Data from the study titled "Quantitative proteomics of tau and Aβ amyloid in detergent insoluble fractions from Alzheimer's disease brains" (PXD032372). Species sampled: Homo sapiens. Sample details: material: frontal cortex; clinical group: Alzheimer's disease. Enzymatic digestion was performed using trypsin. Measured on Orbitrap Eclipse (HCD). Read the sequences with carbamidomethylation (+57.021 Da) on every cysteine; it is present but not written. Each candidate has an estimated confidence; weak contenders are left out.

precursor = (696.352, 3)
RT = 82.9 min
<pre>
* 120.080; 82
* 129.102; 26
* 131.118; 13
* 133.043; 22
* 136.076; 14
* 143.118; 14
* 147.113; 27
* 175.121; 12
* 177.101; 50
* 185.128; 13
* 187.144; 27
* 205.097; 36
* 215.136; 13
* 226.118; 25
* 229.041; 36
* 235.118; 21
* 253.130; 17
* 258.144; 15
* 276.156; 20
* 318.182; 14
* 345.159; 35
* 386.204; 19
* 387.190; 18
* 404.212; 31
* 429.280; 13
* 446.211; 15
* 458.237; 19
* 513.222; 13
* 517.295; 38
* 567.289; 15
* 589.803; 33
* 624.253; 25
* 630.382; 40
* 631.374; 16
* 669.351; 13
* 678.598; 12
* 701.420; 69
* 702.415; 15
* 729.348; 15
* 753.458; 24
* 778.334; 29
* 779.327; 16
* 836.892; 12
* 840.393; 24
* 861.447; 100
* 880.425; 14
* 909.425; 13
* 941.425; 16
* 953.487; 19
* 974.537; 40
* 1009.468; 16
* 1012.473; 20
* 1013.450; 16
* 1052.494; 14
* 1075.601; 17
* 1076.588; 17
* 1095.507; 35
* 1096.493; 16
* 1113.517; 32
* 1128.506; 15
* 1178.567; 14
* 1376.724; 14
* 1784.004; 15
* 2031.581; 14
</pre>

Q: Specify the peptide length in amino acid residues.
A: Its length is 18 residues.

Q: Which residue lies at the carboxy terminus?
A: It is lysine (K).

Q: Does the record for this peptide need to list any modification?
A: No, there is none to report.

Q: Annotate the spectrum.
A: 147.113 y1 +K, 276.156 y2 +E, 404.212 y3 +Q, 517.295 y4 +I, 630.382 y5 +L, 701.420 y6 +A, 861.447 y7 +C, 974.537 y8 +L, 1075.601 y9 +T, 205.097 b2 +GF, 318.182 b3 +I, 941.425 b8, 1012.473 b9 +A, 1113.517 b10 +T, 729.348 b13^2 +LCA, 129.102 y1-H2O, 258.144 y2-H2O, 386.204 y3-H2O, 387.190 y3-NH3, 1095.507 b10-H2O, 1096.493 b10-NH3, 177.101 a2, 185.128 AL internal, 235.118 PH internal, 345.159 LCA internal, 446.211 ATLC internal, 624.253 PHCTQ internal, 120.080 immonium F, 133.043 immonium C(cam)

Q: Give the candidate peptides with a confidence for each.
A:
1. GFIPHCTQATLCALIQEK (99%)

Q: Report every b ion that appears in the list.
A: b2, b3, b8, b9, b10 and b13.